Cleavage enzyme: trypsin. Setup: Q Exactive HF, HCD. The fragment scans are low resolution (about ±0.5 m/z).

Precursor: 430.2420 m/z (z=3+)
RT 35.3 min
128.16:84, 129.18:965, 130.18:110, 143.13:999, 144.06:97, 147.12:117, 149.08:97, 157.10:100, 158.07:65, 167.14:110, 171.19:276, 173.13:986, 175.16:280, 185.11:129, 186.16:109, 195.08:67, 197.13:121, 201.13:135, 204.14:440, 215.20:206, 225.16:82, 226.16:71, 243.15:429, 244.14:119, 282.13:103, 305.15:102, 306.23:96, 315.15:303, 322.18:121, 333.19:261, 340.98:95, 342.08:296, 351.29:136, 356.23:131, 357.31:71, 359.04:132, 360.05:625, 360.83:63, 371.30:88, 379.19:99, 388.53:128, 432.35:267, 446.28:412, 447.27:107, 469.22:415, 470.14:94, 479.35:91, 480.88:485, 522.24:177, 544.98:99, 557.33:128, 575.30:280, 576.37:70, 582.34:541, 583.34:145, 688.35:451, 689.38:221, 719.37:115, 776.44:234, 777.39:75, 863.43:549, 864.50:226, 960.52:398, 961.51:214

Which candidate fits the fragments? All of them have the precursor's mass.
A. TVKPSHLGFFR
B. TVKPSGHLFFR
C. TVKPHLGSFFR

B
Ion matches (b and y): 12 for A, 15 for B and 11 for C.

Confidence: high, 99%
Peak assignments:
175.16: y1 +R
322.18: y2 +F
469.22: y3 +F
582.34: y4 +L
719.37: y5 +H
360.05: y5^2+
776.44: y6 +G
863.43: y7 +S
432.35: y7^2+
960.52: y8 +P
480.88: y8^2+
544.98: y9^2+ +K
201.13: b2 +TV
157.10: y1-18
305.15: y2-17
173.13: a2
470.14: y3 iso1
583.34: y4 iso1
777.39: y6 iso1
864.50: y7 iso1
961.51: y8 iso1